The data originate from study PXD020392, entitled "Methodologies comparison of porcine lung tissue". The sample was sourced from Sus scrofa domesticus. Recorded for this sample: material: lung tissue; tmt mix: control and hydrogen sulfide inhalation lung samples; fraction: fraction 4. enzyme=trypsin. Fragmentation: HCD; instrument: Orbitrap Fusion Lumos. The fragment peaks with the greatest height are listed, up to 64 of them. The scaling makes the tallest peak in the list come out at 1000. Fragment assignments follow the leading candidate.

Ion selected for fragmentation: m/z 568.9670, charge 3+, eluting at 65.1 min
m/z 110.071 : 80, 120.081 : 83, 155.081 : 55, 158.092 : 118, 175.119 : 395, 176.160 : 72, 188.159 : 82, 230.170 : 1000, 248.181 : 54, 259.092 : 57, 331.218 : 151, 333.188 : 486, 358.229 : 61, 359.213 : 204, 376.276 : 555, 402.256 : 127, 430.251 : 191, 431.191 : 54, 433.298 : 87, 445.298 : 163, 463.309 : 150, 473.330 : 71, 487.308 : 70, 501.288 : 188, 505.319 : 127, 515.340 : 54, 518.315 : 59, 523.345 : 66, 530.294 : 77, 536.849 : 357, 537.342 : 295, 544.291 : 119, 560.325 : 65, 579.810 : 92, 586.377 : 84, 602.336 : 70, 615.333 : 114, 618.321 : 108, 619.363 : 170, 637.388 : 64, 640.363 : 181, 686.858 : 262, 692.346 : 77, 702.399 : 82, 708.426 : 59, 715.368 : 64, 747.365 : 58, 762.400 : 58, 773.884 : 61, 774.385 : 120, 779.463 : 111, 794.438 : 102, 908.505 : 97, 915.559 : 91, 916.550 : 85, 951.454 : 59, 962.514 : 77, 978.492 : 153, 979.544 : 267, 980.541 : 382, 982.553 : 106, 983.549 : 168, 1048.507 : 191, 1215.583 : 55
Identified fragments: 175.119 is y1 +R; 333.188 is y3 +GT; 618.321 is y6 +AVD; 747.365 is y7 +E; 951.454 is y9 +GF; 1048.507 is y10 +P; 359.213 is b1 +[TMT6plex]-E; 430.251 is b2 +A; 501.288 is b3 +A; 544.291 is b8^2; 579.810 is b9^2 +A; 686.858 is b11^2 +VD; 715.368 is b12^2 +G; 158.092 is y1-17; 431.191 is y4-17; 640.363 is b4-17; 794.438 is b6-17; 331.218 is a1; 402.256 is a2; 120.081 is Imm-F; 230.170 is tag ion
Match: [TMT6plex]-EAARPGFEAVDGTR
Confidence in the match: 99%
Chemical formula: C70[13C]4H118N21[15N]O24; Monoisotopic mass: 1703.8794 Da; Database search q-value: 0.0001; Measured neutral mass: 1703.879 Da; Order not fixed by the main ion series: G6-F7, V10-D11